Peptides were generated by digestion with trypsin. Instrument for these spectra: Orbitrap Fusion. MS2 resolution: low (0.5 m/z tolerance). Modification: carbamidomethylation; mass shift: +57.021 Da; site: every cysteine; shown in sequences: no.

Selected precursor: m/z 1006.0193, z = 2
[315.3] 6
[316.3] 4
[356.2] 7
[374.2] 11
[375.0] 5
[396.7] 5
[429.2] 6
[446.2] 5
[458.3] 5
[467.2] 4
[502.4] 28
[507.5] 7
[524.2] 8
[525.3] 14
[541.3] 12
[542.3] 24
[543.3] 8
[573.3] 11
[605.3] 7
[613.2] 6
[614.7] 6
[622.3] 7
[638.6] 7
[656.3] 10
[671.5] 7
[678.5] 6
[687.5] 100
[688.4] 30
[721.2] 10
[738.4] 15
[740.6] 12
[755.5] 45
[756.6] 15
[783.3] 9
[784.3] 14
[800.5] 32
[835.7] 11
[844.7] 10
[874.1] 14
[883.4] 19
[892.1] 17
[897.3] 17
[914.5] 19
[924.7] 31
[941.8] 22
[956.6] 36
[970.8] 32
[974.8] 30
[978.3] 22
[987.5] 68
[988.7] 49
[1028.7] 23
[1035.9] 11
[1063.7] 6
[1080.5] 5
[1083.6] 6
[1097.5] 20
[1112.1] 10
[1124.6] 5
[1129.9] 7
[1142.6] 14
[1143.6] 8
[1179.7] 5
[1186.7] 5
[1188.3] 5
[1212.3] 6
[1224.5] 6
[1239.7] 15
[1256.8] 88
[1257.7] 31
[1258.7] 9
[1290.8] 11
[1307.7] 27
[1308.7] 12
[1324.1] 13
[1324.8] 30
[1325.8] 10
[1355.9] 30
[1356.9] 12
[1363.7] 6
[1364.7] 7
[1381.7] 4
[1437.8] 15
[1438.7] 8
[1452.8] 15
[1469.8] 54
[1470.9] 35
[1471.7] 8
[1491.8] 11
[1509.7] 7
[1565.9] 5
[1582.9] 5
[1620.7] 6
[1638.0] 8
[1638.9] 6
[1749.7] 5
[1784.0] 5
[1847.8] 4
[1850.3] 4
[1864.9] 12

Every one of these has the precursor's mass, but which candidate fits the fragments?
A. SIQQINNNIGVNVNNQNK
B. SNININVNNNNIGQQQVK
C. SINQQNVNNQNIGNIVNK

Selected: B, SNININVNNNNIGQQQVK.

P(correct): 99%
Fragment annotation: b3 315.3, b4 429.2, y4 502.4, b5-NH3 525.3, b5 542.3, b5 isotope 543.3, b6 656.3, y12++ 678.5, y6 687.5, y6 isotope 688.4, b7-NH3 738.4, b7 755.5, b7 isotope 756.6, y7 800.5, y8 914.5, y9 1028.7, b10-NH3 1080.5, b10 1097.5, y10-H2O 1124.6, y10 1142.6, y10 isotope 1143.6, y11-NH3 1239.7, y11 1256.8, y11 isotope 1257.7, b12-NH3 1307.7, b12-NH3 isotope 1308.7, b12 1324.8, b12 isotope 1325.8, y12 1355.9, y12 isotope 1356.9, b13-H2O 1363.7, b13-NH3 1364.7, b13 1381.7, y13-NH3 1452.8, y13 1469.8, y13 isotope 1470.9, b14-H2O 1491.8, b14 1509.7, y14-NH3 1565.9, y14 1582.9, b15 1638.0, b15 isotope 1638.9, b17 1864.9